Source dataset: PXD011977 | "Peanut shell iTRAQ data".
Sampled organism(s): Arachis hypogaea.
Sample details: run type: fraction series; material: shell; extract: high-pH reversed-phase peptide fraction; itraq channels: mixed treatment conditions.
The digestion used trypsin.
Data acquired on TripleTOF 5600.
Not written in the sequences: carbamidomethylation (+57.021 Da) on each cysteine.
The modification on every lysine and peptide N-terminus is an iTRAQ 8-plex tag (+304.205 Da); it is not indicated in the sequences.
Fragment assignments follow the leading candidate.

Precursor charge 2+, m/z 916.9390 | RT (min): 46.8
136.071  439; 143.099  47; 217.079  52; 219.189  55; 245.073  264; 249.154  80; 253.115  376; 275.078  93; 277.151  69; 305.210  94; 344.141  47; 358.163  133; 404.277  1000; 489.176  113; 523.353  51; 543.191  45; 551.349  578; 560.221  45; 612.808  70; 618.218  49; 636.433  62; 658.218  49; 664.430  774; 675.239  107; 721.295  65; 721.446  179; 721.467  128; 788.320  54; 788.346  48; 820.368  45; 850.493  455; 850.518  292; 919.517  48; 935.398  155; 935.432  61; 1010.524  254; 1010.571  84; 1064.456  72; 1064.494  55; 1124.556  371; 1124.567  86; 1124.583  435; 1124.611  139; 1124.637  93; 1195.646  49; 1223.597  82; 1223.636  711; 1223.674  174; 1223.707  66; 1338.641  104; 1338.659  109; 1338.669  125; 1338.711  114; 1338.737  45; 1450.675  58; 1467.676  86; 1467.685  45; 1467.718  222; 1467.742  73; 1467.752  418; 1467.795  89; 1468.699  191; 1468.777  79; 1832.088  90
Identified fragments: y2 +YA 253.115, b1 +V 404.277, b2 +F 551.349, b3 +L 664.430, b4 +G 721.446, b5 +E 850.493, b6 +C 1010.524, b7 +N 1124.567, b8 +V 1223.636, b9 +D 1338.669, b10 +E 1467.718, b10-NH3 1450.675, a2 523.353, a3 636.433, a8 1195.646, int CN 275.078, int LY 277.151, int VDE 344.141, int CNVD 489.176, whole tag 305.210
Best match: VFLGECNVDELYA (0.99)
Formula: C75[13C]7H125N18[15N]O26S
Monoisotopic mass: 1831.8969 Da
Precursor mass error: -18.2 ppm
Share of listed intensity explained: 50%
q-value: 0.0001
Neutral mass: 1831.863 Da
Order not fixed by the main ion series: Y12-A13